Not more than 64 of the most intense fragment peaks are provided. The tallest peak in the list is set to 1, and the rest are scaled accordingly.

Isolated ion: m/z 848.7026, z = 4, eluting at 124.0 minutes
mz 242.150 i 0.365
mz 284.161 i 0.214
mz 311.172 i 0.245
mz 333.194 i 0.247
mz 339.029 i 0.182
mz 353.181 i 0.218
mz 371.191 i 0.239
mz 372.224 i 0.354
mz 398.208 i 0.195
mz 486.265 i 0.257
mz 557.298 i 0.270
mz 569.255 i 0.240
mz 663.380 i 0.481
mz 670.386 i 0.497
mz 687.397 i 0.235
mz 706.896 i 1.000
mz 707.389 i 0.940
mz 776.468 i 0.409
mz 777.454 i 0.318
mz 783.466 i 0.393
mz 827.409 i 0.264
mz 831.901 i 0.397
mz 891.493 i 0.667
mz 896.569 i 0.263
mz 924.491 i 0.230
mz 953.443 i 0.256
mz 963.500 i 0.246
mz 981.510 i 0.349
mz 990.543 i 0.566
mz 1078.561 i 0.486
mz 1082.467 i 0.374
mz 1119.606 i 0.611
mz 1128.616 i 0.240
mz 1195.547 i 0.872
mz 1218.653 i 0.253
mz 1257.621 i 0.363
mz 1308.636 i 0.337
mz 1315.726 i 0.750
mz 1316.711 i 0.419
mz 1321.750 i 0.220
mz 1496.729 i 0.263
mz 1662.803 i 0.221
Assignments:
mz,ion
663.38,y5
776.47,y6
891.49,y7
990.54,y8
1119.61,y9
1218.65,y10
1315.73,y11
706.90,y12++
311.17,b3-H2O
398.21,b4-H2O
687.40,b13-H2O++
924.49,b18-NH3++
981.51,b19-H2O++
1078.56,b21-H2O++
Suggested sequence: QSISPPIPHLHALLTSGDDPPVEVDIFDLLR
Confidence: 90%
Calculated monoisotopic mass: 3390.7824 Da | Mass error: -0.3 ppm | Bond coverage: 8 of 30 | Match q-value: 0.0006 | From protein: TBC1 domain family member 9B (Tbc1d9b, Q5SVR0) | Protein's organism: Mus musculus | Measured neutral mass: 3390.781 Da | Residues the ladder does not order: Q1-D19, F27-R31

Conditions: Biological source: Mus musculus. Proteolytic enzyme: trypsin. Instrument: Orbitrap Exploris 480 (fragmentation by HCD).